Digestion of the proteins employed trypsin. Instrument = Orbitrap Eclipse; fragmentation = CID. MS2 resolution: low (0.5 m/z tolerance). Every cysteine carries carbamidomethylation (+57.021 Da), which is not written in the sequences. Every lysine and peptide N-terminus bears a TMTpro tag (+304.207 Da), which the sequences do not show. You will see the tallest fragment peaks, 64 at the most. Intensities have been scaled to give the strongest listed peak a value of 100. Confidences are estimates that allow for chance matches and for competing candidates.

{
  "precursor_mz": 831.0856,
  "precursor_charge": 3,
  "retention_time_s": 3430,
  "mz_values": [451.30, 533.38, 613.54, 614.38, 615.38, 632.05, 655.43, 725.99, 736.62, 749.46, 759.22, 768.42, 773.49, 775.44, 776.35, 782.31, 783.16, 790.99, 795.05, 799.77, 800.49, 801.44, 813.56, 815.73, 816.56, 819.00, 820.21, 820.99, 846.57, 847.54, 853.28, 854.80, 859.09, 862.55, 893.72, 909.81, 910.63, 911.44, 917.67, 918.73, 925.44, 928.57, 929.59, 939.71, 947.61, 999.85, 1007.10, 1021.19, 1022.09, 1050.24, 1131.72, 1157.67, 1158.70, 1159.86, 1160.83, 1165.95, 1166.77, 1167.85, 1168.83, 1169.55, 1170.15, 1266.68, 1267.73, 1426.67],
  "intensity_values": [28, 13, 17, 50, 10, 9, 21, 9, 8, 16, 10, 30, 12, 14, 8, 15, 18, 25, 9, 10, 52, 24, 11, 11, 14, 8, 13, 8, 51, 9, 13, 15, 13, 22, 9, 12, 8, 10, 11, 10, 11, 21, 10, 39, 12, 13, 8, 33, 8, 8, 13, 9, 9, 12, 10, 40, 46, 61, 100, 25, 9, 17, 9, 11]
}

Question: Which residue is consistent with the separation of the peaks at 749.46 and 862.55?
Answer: The match is leucine or isoleucine (L/I): gap 113.09, residue mass 113.08.

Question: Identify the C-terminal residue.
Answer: The residue is lysine (K).

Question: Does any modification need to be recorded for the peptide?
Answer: Negative.

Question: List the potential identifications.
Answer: SVEELSSTECHQWYK (prob. 99%)

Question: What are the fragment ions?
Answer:
  451.30 y1+
  533.38 y5++
  613.54 y6++
  614.38 y2+
  615.38 y2+ isotope
  749.46 b4+
  773.49 b11-H2O++
  782.31 b11++
  800.49 y3+
  801.44 y3+ isotope
  815.73 y10++
  846.57 b12++
  862.55 b5+
  928.57 y4+
  929.59 y4+ isotope
  939.71 b13++
  1021.19 b14++
  1266.68 b9+
  1267.73 b9+ isotope
  1426.67 b10+

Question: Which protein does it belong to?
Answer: Guanylyl cyclase-activating protein 1 (GUCA1A, P43080), residues 9 to 23.

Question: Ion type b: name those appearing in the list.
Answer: b4, b5, b9, b10, b11, b12, b13 and b14.